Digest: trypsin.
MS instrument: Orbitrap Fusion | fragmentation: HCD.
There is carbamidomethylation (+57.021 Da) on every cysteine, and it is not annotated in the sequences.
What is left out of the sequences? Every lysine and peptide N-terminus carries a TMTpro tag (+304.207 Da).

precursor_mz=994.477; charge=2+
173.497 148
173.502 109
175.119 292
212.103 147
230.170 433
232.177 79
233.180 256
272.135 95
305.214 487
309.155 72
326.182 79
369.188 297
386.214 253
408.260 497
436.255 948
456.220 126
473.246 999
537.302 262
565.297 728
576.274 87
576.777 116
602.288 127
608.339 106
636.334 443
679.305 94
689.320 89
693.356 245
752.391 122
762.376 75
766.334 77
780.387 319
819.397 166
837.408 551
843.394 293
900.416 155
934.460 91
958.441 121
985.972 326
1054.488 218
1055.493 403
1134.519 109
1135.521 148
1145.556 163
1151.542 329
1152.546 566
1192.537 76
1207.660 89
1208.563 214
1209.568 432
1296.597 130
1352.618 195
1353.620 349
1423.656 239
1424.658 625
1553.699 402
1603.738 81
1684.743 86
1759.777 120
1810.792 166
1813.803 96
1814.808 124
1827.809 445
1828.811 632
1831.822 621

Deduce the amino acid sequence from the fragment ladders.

The precursor at m/z 994.477 with charge 2+ has a neutral mass of 1986.939 Da.

y ions read from the C-terminal end; the starting point is water plus a proton (19.018):
y1 175.119: +156.101 = R
y3 386.214: +211.095 = a gap that may be N + P (this step gives no order)
y4 473.246: +87.032 = S
y5 602.288: +129.042 = E
y6 689.320: +87.032 = S
y8 843.394: +154.074 = a gap that may be G + P (this step gives no order)
y9 900.416: +57.022 = G
y11 1054.488: +154.072 = a gap that may be G + P (this step gives no order)
y12 1151.542: +97.054 = P
y13 1208.563: +57.021 = G
y15 1352.618: +144.055 = a gap that may be G + S (this step gives no order)
y16 1423.656: +71.038 = A
The gap from the last y ion to the whole peptide (MH+) is 564.29, which corresponds to a gap that may be E + M, after taking off the terminal +304.21 (this step gives no order)

Reading from the N-terminal end, the b series starts at a proton (1.007):
b1 436.255: +435.248 = M with the terminal +304.21
b2 565.297: +129.042 = E
b3 636.334: +71.037 = A
b4 693.356: +57.022 = G
b5 780.387: +87.031 = S
b6 837.408: +57.021 = G
b7 934.460: +97.052 = P
b 1145.556: +211.096 = a gap that may be N + P (this step gives no order)

Sequence with mass gaps: MEAGSGP<154.072>G<154.074>SES<211.095>R.

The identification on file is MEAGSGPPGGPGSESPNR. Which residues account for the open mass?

The gap of 154.072 is PG, calculated 154.074.
The gap of 154.074 is PG, calculated 154.074.
The gap of 211.095 is PN, calculated 211.096.
Peptide mass: 1986.939 Da (calculated).

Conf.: near certain, 99%
Marked peaks: y4 (473.246); b1 (436.255); b2 (565.297); b6 (837.408); a1 (408.260); intact tag (305.214); b3 (636.334); y12 (1151.542); b5 (780.387); y3-NH3 (369.188); y8 (843.394); y1 (175.119); a2 (537.302); y3 (386.214); b4 (693.356); y16 (1423.656); y11 (1054.488); y13 (1208.563); y15 (1352.618); b6-H2O (819.397); b10 (1145.556); y9 (900.416); y12-NH3 isotope (1135.521); int PN (212.103); y5 (602.288); y4-NH3 (456.220); a5 (752.391); y12++ isotope (576.777); y12-NH3 (1134.519); a3 (608.339); y2-NH3 (272.135); b7 (934.460); y6 (689.320); y12++ (576.274); b5-H2O (762.376); int GPPG (309.155)